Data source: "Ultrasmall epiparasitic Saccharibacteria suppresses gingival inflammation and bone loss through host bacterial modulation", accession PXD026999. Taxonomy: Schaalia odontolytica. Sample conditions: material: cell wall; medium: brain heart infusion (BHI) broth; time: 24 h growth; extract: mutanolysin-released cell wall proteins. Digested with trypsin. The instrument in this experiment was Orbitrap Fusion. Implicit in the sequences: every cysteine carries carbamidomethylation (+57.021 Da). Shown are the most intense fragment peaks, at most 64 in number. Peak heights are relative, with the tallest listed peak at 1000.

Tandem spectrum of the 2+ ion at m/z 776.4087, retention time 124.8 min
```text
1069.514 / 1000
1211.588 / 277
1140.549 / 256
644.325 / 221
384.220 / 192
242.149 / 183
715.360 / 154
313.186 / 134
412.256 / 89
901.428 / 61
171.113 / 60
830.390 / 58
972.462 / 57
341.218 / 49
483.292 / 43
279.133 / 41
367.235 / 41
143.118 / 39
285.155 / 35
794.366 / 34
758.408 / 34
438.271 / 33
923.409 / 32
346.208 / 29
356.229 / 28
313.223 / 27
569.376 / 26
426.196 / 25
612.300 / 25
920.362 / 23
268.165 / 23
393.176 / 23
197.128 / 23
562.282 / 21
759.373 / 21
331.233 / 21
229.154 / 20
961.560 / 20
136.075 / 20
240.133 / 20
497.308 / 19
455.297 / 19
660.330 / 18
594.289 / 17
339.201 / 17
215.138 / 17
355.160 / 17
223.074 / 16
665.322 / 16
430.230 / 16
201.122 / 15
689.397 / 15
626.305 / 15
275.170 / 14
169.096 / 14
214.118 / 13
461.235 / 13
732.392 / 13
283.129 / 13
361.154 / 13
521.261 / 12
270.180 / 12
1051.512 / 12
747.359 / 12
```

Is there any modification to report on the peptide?
Negative.

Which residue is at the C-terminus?
Lysine (K).

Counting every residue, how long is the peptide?
17 amino acid residues.

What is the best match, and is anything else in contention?
AVAVAAPAADAPAAEEK (confidence 99%)

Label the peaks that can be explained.
644.325 is y6 | 715.360 is y7 | 830.390 is y8 | 901.428 is y9 | 972.462 is y10 | 1069.514 is y11 | 1140.549 is y12 | 1211.588 is y13 | 171.113 is b2 | 242.149 is b3 | 341.218 is b4 | 412.256 is b5 | 483.292 is b6 | 1051.512 is y11-H2O | 143.118 is a2 | 313.223 is a4 | 455.297 is a6 | 169.096 is int AP | 240.133 is int AAP | 270.180 is int VAV | 313.186 is int AVAA | 339.201 is int VAAP | 355.160 is int PAAD | 426.196 is int PAADA